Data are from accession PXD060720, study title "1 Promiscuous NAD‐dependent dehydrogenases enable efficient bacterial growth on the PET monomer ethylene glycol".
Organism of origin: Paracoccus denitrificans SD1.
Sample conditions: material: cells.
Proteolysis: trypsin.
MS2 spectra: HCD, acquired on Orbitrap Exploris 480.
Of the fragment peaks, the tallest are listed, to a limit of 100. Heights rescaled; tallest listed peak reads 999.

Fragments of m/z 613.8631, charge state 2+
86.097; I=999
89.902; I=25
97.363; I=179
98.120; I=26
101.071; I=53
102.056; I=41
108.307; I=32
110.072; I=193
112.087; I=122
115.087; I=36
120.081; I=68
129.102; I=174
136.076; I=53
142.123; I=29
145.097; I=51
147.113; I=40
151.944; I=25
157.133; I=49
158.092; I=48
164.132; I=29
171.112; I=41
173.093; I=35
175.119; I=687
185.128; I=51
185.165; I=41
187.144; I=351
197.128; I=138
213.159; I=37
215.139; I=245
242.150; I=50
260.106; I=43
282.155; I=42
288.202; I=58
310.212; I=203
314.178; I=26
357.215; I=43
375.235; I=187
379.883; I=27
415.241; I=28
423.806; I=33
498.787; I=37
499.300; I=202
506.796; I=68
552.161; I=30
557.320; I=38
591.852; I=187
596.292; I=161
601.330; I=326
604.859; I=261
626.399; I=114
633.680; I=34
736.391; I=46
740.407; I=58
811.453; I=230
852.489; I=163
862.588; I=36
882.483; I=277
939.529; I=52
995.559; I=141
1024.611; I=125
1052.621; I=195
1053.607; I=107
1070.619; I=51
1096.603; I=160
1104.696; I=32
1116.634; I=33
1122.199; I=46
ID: ITLAARPESLR - high, 99%
PTMs: none; Elemental formula: C53H95N17O16; Calculated monoisotopic mass: 1225.7143 Da; Intensity explained: 66%; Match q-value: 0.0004; Protein match: ABC transporter related protein (Pden_0832, A1B0A0); Location: 270-280; Neutral mass: 1225.712 Da; Stretches of unproven order: L3-R6, P7-E8
Labelled peaks: imm(L/I) at 86.097, imm(E) at 102.056, imm(R-NH3) at 112.087, int LA-CO at 157.133, y1-NH3 at 158.092, y1 at 175.119, int LA at 185.128, a2 at 187.144, b2-H2O at 197.128, b2 at 215.139, y2 at 288.202, b3-H2O at 310.212, int TLAA at 357.215, y3 at 375.235, y9++ at 506.796, y10++ at 557.320, y5 at 601.330, precursor-H2O++ at 604.859, b6 at 626.399, y6-NH3 at 740.407, b8 at 852.489, y8-NH3 at 882.483, b9 at 939.529, y9-NH3 at 995.559, a10 at 1024.611, b10 at 1052.621, y10-NH3 at 1096.603